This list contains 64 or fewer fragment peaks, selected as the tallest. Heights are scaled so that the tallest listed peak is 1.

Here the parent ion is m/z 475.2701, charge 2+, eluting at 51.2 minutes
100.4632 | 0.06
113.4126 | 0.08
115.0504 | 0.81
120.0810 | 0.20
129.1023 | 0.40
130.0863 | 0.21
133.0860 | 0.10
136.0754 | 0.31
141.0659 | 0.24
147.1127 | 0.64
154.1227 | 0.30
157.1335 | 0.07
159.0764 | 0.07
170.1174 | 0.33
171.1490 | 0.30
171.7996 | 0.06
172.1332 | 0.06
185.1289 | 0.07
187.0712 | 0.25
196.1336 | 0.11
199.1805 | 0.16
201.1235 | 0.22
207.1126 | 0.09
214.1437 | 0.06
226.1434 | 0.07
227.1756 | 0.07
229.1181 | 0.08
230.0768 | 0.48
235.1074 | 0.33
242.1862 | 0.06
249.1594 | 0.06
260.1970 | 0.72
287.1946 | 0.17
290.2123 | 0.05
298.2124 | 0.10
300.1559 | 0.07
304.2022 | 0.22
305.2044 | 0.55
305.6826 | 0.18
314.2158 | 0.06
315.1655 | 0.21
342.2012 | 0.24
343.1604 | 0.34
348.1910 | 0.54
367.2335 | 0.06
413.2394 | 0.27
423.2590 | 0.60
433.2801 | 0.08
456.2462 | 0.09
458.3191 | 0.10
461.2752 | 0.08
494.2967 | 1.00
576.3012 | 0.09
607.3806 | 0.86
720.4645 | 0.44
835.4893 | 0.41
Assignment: (+43.01)-ADLIAYLK, probability 0.90
Monoisotopic mass: 948.5280 Da
Mass error: -2.5 ppm
Organism: Mus musculus
Order taken from the database: none
Assigned peaks: 115.0504 = b1, 129.1023 = y1-H2O, 130.0863 = y1-NH3, 136.0754 = immonium Y, 147.1127 = y1, 157.1335 = IA-CO internal, 185.1289 = IA internal, 199.1805 = LI-CO internal, 201.1235 = DL-CO internal, 207.1126 = AY-CO internal, 227.1756 = LI internal, 229.1181 = DL internal, 230.0768 = b2, 235.1074 = AY internal, 242.1862 = y2-H2O, 260.1970 = y2, 298.2124 = LIA internal, 315.1655 = a3, 342.2012 = DLI internal, 343.1604 = b3, 348.1910 = IAY internal, 413.2394 = DLIA internal, 423.2590 = y3, 456.2462 = b4, 461.2752 = LIAY internal, 494.2967 = y4, 607.3806 = y5, 720.4645 = y6, 835.4893 = y7

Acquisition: The sample under study is from Mus musculus. Conditions of this sample: strain: NIH3T3; material: cell lysate; extract: biotinylated 20(S)-hydroxycholesterol probe pulldown. The peptides result from digestion with trypsin. Frag. method: HCD.